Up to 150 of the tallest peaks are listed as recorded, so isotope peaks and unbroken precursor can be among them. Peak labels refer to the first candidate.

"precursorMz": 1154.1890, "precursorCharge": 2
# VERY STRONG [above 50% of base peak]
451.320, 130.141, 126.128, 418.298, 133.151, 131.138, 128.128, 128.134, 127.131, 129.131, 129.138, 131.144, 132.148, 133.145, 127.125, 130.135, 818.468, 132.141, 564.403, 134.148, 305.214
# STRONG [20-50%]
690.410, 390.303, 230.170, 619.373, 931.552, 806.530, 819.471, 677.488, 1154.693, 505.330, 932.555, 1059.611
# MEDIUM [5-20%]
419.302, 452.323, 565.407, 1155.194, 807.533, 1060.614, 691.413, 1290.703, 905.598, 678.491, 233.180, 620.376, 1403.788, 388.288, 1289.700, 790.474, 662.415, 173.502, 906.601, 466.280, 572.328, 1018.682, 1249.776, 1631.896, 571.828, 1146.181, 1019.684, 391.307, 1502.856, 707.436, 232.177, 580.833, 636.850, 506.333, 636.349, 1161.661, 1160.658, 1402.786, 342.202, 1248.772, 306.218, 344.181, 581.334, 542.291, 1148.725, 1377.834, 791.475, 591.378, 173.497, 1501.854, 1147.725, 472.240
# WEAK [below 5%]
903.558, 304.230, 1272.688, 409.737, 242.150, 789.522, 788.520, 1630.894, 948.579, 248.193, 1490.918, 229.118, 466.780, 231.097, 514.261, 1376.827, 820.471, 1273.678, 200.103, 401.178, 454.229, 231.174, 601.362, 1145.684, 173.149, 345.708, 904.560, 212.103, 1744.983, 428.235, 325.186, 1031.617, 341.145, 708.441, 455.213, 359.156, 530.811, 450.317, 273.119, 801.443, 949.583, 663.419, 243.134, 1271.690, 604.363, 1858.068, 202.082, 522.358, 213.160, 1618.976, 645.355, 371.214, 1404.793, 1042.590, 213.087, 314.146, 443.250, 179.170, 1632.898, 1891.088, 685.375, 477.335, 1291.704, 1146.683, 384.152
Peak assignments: y1 = 451.32, y2 = 564.40, y3 = 677.49, y4 = 806.53, y5 = 905.60, y6 = 1018.68, y7 = 1147.73, y8 = 1248.77, y9 = 1376.83, b1 = 418.30, b2 = 505.33, b3 = 619.37, b4 = 690.41, b5 = 818.47, b6 = 931.55, b7 = 1059.61, b8 = 1160.66, b9 = 1289.70, b10 = 1402.79, b11 = 1501.85, b12 = 1630.89, y4-18 = 788.52, b3-18 = 601.36, b5-17 = 801.44, b7-17 = 1042.59, b9-18 = 1271.69, a1 = 390.30, a2 = 477.34, a3 = 591.38, a4 = 662.42, a5 = 790.47, a6 = 903.56, a7 = 1031.62, p-17^2 = 1145.68, AQ internal = 200.10, SN internal = 202.08, TE-18 internal = 213.09, LV internal = 213.16, VE internal = 229.12, TE internal = 231.10, QL internal = 242.15, EL internal = 243.13, SNA internal = 273.12, NAQ internal = 314.15, QTE-18 internal = 341.15, ELV internal = 342.20, TEL internal = 344.18, QTE internal = 359.16, SNAQ internal = 401.18, TELV internal = 443.25, LQTE internal = 472.24, cleaved tag = 305.21, reporter ion = 126.13, reporter ion = 127.13, reporter ion = 127.13, reporter ion = 128.13, reporter ion = 128.13, reporter ion = 129.13, reporter ion = 129.14, reporter ion = 130.14, reporter ion = 130.14, reporter ion = 131.14, reporter ion = 131.14, reporter ion = 132.14, reporter ion = 132.15, reporter ion = 133.15, reporter ion = 133.15, reporter ion = 134.15, cleaved tag 13C = 306.22, a1 13C = 391.31, b1 13C = 419.30, y1 13C = 452.32, b2 13C = 506.33, y2 13C = 565.41, b3 13C = 620.38, a4 13C = 663.42, y3 13C = 678.49, b4 13C = 691.41, a5 13C = 791.48, y4 13C = 807.53, b5 13C = 819.47, b5 13C2 = 820.47, a6 13C = 904.56, y5 13C = 906.60, b6 13C = 932.56, y6 13C = 1019.68, b7 13C = 1060.61, p-17^2 13C = 1146.18, p-17^2 13C2 = 1146.68, y7 13C = 1148.73, b8 13C = 1161.66, y8 13C = 1249.78, b9 13C = 1290.70, b9 13C2 = 1291.70, y9 13C = 1377.83, b11 13C = 1502.86
Candidate: [TMTpro]-ISNAQLQTELVEILK[TMTpro]
Est. probability: 99%
Close rivals: nothing close
Mass error: -3.1 ppm
Share of listed intensity explained: 88%
Cleavages seen: 14 of 14
Source protein: Cullin-5 (Cul5, Q9JJ31)
Residues: 729-743
Measured neutral mass: 2306.363 Da
Order not fixed by the main ion series: none

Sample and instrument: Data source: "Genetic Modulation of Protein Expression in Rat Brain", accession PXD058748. organism=Rattus norvegicus. The sample: material: whole brain. The proteins had been digested by trypsin. Data were collected with HCD fragmentation on Orbitrap Fusion.